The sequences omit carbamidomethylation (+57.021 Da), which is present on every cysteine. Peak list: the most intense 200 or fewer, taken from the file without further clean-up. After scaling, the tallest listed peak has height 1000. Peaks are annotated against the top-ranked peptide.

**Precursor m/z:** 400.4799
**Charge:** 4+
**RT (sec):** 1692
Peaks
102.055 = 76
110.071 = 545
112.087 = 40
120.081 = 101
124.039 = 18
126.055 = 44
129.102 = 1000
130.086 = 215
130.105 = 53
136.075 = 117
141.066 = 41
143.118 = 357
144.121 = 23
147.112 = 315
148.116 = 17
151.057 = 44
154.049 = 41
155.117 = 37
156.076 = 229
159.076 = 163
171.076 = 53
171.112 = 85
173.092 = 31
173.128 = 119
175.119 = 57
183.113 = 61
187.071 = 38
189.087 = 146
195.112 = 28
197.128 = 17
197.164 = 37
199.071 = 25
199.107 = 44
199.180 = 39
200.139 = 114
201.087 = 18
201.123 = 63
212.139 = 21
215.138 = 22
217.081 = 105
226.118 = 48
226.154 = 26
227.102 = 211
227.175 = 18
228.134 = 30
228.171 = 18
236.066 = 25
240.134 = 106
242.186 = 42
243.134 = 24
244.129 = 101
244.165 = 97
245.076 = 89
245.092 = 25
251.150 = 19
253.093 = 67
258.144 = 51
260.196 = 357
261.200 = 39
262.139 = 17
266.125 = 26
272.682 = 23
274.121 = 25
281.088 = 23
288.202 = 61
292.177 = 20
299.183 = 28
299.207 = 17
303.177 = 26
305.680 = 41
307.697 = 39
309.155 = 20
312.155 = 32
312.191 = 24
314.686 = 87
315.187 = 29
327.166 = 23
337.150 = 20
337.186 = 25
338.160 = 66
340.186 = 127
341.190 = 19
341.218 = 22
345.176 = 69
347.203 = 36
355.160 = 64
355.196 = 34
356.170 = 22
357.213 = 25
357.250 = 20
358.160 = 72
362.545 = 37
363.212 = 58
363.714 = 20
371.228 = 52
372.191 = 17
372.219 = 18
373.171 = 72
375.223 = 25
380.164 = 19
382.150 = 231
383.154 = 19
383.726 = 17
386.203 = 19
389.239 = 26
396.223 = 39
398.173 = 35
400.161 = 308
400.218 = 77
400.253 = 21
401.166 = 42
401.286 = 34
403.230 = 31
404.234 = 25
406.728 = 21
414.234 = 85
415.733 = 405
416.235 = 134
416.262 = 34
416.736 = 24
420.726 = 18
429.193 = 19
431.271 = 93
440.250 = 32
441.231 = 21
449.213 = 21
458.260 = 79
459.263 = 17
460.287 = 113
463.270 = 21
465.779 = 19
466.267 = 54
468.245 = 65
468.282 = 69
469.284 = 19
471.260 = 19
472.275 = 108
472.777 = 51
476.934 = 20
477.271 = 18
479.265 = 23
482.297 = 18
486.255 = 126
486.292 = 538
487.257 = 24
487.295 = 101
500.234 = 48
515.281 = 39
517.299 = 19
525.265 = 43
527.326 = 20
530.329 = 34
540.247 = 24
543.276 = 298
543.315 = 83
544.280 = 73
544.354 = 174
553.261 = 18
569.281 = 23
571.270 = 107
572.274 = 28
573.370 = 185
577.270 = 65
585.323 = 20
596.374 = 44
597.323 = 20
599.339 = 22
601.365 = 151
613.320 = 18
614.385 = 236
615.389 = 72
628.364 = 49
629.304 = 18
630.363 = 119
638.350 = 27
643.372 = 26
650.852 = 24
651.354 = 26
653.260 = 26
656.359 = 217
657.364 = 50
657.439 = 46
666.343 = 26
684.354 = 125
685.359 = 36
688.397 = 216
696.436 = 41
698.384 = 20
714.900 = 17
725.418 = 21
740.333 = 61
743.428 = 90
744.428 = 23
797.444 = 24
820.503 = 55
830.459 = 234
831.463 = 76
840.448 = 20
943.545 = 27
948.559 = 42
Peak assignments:
immonium E 102.055
y1-18 129.102
y1-17 130.086
y1-18 M+1 130.105
a2 143.118
a2 M+1 144.121
y1 147.112
y1 M+1 148.116
b2 171.112
b4-17(2+) 199.107
y2-18 242.186
y2 260.196
y2 M+1 261.200
y5-17(2+) 299.183
b3 299.207
y5(2+) 307.697
int SEK-18 327.166
int EKP-18 337.186
int PEI 340.186
int PEI M+1 341.190
int SEK 345.176
int KDE-18 355.160
int EKP 355.196
int DEL 358.160
y6-18(2+) 363.212
y6-18(2+) M+1 363.714
y3-18 371.228
y6(2+) 372.219
int KDE 373.171
y3 389.239
p-17(4+) 396.223
y7-18(2+) 406.728
b4 414.234
y7(2+) 415.733
y7(2+) M+1 416.235
y7(2+) M+2 416.736
int LSEK 458.260
int LSEK M+1 459.263
y8-18(2+) 463.270
y4-18 468.282
y4-18 M+1 469.284
y8(2+) 472.275
y8(2+) M+1 472.777
y12(3+) 476.934
y12(3+) M+1 477.271
int KDEL 486.255
y4 486.292
int KDEL M+1 487.257
y4 M+1 487.295
a5 515.281
b5-18 525.265
b5 543.276
b5 M+1 544.280
y5-18 596.374
b11-17(2+) 597.323
y5 614.385
y5 M+1 615.389
a6 628.364
b6-18 638.350
y11(2+) 650.852
y11(2+) M+1 651.354
b6 656.359
b6 M+1 657.364
y12(2+) 714.900
y6-18 725.418
y6 743.428
y6 M+1 744.428
y7 830.459
y7 M+1 831.463
y8 943.545
Assignment: AVKDELLSEKPEIK
Posterior probability: 99%
Mods: none
Molecular formula: C71H123N17O24
Bonds covered: 12 of 13
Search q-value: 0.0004

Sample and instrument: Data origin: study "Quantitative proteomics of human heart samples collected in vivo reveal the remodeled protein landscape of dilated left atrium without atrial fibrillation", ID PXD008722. The material is from Homo sapiens. Recorded for this sample: material: right atrium biopsy; clinical group: mitral valve regurgitation; fraction: 11. Digest: trypsin. Spectra were recorded on Q Exactive using HCD fragmentation.